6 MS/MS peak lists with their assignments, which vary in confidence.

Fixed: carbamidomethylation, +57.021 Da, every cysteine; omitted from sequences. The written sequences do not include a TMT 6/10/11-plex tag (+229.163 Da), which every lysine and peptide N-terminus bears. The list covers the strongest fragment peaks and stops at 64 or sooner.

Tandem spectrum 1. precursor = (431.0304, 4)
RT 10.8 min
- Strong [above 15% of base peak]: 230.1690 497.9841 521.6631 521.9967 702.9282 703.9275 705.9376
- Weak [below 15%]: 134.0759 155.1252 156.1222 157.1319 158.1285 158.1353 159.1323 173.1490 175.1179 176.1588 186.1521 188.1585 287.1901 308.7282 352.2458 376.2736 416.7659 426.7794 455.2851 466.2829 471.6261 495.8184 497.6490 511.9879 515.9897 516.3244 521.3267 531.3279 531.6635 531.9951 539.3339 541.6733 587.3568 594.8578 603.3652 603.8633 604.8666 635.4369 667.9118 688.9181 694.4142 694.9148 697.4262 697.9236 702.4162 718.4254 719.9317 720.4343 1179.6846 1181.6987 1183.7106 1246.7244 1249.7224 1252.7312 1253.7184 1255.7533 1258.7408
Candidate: GKSEAGKK
Match confidence: 0.80
Could also be: another sequence or form 0.20
Measured neutral mass: 1720.092 Da
Assigned peaks: y1 376.2736; y5(2+) 495.8184; y6(2+) 539.3339; b1 287.1901; b5(2+) 466.2829; intact tag 230.1690

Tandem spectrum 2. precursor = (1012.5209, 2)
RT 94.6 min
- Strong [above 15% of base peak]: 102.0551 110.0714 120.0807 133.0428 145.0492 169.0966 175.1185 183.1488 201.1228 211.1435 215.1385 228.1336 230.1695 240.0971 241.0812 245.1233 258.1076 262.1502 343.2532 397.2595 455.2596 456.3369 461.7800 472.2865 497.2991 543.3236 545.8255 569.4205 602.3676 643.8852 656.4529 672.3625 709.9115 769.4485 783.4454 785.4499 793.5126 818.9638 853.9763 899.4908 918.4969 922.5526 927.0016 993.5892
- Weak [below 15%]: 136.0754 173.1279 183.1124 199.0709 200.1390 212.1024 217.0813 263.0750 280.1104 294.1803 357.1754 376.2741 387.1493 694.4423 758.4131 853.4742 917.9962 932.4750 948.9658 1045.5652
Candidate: no peptide assigned
Measured neutral mass: 2023.027 Da

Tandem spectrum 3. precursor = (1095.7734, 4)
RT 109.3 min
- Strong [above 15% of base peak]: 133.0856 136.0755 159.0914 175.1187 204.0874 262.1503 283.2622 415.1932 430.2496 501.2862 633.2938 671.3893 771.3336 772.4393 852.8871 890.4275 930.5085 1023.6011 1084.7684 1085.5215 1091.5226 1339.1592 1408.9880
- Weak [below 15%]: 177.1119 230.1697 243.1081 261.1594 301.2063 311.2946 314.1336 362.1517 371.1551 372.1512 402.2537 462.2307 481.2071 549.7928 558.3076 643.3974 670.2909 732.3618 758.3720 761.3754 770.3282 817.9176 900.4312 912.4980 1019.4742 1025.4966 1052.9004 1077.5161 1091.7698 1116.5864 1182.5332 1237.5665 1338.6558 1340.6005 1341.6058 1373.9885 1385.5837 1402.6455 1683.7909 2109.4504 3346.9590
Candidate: unidentified
Measured neutral mass: 4379.064 Da

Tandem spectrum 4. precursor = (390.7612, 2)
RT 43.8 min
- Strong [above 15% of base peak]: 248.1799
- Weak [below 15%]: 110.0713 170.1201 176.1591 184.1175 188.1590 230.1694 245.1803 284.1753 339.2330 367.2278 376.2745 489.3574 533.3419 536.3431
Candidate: not identified
Measured neutral mass: 779.508 Da

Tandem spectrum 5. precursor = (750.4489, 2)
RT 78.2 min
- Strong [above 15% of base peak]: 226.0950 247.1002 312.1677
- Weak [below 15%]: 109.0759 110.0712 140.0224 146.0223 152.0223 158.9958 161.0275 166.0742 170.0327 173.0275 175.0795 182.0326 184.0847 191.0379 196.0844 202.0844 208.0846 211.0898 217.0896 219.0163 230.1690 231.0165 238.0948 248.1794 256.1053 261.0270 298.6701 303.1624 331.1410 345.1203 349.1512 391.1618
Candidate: no peptide assigned
Measured neutral mass: 1498.883 Da

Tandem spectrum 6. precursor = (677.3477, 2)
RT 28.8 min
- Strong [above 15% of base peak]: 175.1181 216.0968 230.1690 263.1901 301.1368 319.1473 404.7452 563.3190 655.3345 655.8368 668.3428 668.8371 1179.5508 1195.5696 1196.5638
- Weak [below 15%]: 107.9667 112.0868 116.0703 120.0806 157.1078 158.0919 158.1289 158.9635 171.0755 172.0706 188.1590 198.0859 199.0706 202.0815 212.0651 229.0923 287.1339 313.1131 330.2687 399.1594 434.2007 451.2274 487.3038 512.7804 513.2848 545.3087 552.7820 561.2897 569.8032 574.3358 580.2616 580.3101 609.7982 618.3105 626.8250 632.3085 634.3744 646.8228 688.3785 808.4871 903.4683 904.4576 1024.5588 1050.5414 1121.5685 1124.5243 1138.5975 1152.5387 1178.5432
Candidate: unknown
Measured neutral mass: 1352.681 Da

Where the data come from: Organism(s): Mus musculus. Conditions of this sample: material: CD4+ T cell blasts; extract: streptavidin affinity purification; mixed: p110δ-AviTag vs control pull-down, unstimulated vs TCR-stimulated. Proteolysis was carried out with trypsin. The fragmentation method was HCD, and the measurements were made on Q Exactive Plus.